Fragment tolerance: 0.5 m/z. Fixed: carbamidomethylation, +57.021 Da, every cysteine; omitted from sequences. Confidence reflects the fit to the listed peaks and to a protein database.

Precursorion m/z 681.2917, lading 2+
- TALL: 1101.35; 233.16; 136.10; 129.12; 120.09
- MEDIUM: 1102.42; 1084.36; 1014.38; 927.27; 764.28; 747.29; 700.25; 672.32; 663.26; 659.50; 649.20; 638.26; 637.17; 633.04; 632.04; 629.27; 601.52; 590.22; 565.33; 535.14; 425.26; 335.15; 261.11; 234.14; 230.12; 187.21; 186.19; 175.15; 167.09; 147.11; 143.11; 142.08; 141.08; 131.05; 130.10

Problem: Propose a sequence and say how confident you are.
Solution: FLSSYDNCNNK (near certain, 99%)

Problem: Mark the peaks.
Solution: y1-H2O (129.12); imm. Y (136.10); y1 (147.11); a2 (233.16); y2 or b2 (261.11); y4 (535.14); y5 (649.20); precursor-H2O++ (672.32); y6 (764.28); y7 (927.27); y8 (1014.38); b9-NH3 or y9-NH3 (1084.36); y9 (1101.35); y9 iso1 (1102.42)